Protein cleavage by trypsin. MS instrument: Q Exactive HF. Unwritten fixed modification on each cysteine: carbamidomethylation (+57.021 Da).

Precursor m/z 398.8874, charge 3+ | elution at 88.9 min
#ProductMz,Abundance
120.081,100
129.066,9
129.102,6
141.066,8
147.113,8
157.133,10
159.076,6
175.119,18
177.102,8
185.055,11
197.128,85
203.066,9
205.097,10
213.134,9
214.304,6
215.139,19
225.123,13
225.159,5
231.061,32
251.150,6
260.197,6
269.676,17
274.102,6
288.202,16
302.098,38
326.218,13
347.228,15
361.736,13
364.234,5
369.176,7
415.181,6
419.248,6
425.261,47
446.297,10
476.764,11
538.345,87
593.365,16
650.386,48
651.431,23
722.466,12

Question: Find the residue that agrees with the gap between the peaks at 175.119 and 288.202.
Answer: The gap equals 113.083 and corresponds to leucine or isoleucine (L/I), which has a residue mass of 113.084.

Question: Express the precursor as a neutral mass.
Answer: 1193.640 Da, where the mass equals 3 times (m/z − 1.00728).

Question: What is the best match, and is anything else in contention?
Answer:
* ELDDAILHLR	99%

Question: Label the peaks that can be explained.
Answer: 538.345 [y4]; 425.261 [y3]; 302.098 [internal DDA]; 651.431 [y5]; 215.139 [a2]; 175.119 [y1]; 269.676 [y4++]; 288.202 [y2]; 326.218 [y5++]; 361.736 [y6++]; 225.123 [b2-H2O]; 722.466 [y6]; 476.764 [y8++]; 213.134 [y3++]; 415.181 [internal LDDA]; 419.248 [y7++]; 364.234 [internal ILH]
Looks chimeric with: FGFVSLK [z=2] - 147.113 [y1]; 205.097 [b2]; 260.197 [y2]; 347.228 [y3]; 446.297 [y4]; 593.365 [y5]; 650.386 [y6]